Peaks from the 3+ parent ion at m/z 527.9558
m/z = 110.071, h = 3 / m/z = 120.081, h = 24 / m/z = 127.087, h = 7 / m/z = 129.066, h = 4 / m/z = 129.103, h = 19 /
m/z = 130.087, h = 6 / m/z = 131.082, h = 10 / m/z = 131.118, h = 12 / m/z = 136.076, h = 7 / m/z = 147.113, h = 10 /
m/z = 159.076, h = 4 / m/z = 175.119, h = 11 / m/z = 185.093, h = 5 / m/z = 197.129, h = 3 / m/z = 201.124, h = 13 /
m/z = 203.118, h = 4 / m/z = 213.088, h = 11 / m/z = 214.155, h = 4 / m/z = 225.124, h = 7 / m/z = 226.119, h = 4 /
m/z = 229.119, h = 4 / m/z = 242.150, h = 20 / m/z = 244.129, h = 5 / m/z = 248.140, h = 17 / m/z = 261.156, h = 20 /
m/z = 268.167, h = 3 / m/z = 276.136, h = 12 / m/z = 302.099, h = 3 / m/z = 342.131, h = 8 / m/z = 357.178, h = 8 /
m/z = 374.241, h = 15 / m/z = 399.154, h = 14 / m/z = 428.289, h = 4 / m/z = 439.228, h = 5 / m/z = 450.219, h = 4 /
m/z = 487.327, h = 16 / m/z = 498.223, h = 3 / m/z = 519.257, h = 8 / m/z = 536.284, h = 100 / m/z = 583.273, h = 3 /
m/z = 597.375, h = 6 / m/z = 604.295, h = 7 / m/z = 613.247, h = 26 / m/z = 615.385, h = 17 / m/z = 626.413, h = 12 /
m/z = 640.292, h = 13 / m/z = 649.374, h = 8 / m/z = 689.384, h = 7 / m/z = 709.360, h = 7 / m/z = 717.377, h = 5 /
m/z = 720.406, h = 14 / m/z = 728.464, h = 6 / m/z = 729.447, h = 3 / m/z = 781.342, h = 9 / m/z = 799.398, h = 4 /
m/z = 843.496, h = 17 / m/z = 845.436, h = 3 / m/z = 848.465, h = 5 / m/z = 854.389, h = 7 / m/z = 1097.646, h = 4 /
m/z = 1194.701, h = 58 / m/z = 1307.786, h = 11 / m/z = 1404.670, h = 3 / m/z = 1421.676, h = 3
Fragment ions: PDEGVD internal = 613.247, b2 = 242.150, y2 = 261.156, y1-H2O = 129.103, y7 = 843.496, y5 = 615.385, y4 = 487.327, y3 = 374.241, PDEG internal = 399.154, b6 = 640.292, y2 2+ = 131.082, y1 = 147.113, DIQ internal = 357.178, PDE internal = 342.131, b2-NH3 = 225.124, b8 = 854.389, y6 = 728.464, y1-NH3 = 130.087, y2-NH3 = 244.129, a2 = 214.155, DEG internal = 302.099, b5 = 583.273, PDEGV internal = 498.223
Rank 1: LQPDEGVDIQILNK, probability 0.99
Modifications: none
Monoisotopic mass: 1580.8410 Da
Mass error: +2.9 ppm
Share of listed intensity explained: 37%
Measured neutral mass: 1580.846 Da

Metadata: Sample from Enterobacter cloacae. Conditions of this sample: strain: ATCC 23355; material: cell lysate; extract: streptavidin enrichment of click-labelled proteins. Enzymatic digestion was performed using trypsin. Run on Q Exactive Plus. Fragments with a clear isotope pattern were recalculated as singly charged ions.